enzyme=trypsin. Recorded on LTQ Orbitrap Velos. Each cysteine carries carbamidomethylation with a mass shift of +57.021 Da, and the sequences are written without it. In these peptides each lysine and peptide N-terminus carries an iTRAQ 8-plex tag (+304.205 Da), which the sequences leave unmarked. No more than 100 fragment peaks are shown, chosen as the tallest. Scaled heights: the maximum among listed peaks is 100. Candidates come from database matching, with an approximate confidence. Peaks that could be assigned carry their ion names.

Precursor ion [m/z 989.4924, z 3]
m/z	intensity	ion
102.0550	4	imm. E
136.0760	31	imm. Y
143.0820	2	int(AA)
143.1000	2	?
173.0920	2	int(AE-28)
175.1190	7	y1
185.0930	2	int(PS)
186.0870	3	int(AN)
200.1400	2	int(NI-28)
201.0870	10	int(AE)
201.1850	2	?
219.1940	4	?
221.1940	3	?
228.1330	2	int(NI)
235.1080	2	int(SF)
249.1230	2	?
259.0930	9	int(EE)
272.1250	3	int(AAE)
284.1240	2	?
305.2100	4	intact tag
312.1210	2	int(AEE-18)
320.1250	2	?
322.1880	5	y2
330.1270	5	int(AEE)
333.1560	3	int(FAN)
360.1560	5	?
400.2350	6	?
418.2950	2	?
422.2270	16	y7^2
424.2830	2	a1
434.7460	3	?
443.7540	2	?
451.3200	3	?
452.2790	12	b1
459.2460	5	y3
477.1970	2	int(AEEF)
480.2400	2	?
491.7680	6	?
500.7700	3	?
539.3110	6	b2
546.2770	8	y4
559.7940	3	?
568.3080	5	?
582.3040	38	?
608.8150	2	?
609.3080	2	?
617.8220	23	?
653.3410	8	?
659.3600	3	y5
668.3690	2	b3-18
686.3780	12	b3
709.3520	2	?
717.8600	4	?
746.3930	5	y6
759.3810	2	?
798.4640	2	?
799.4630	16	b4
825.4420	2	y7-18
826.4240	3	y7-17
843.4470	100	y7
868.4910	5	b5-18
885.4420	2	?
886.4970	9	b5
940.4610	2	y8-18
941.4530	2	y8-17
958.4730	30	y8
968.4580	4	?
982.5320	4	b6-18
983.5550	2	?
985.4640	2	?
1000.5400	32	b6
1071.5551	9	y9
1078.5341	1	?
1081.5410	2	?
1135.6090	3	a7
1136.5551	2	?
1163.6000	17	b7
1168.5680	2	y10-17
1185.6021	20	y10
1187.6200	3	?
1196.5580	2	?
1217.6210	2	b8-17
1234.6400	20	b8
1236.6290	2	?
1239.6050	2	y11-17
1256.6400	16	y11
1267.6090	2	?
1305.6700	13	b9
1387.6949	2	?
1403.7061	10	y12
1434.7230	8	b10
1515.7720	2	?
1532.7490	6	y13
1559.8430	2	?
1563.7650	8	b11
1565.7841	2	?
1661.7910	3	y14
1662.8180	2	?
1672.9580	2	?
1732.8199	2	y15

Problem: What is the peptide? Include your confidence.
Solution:
1. FSFLSNYAAEEFANIDPSLSHFR: very strong, 99%